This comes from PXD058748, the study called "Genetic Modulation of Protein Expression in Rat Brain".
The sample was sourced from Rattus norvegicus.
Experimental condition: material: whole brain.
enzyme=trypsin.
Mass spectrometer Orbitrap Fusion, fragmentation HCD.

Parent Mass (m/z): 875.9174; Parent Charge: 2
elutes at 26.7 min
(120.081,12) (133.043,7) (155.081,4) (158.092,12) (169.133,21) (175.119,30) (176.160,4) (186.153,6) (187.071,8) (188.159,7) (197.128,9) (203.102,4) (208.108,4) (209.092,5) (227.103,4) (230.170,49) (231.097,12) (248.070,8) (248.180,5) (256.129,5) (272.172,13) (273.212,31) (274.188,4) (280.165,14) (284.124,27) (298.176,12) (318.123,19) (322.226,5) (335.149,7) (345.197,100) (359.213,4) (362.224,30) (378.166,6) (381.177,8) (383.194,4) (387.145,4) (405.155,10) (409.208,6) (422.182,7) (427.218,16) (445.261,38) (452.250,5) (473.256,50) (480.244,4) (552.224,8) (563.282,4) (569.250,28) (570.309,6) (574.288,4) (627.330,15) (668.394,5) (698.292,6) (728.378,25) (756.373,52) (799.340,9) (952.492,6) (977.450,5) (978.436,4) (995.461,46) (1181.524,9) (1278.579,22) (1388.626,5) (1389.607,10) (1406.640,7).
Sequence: (+229.16)-DQPGEPVTEFSC(+57.02)R
Posterior probability: 99%
Elemental formula: C71[13C]4H116N19[15N]O26S
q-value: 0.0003
Taxon: Rattus norvegicus
Order not shown by the fragments: P6-V7
Peak annotations:
y1: 175.119
y2: 335.149
y3: 422.182
y4: 569.250
y5: 698.292
y6: 799.340
y8: 995.461
y10: 1181.524
y11: 1278.579
y12: 1406.640
b1: 345.197
b2: 473.256
b3: 570.309
b4: 627.330
b5: 756.373
b7: 952.492
y1-NH3: 158.092
y2-NH3: 318.123
y3-NH3: 405.155
y4-NH3: 552.224
y8-H2O: 977.450
y8-NH3: 978.436
y12-H2O: 1388.626
y12-NH3: 1389.607
a2: 445.261
a5: 728.378
int PG: 155.081
int PV-CO: 169.133
int GE: 187.071
int PV: 197.128
int TE-CO: 203.102
int EP-H2O: 209.092
int EP: 227.103
int TE: 231.097
int SC(+57.02): 248.070
int PVT-H2O: 280.165
int PGE: 284.124
int PVT: 298.176
int TEF: 378.166
int PGEP: 381.177
int GEPV: 383.194
int EPVT: 427.218
int PGEPV: 480.244
int PVTEF: 574.288
immonium F: 120.081
immonium C(cam): 133.043
intact tag: 230.170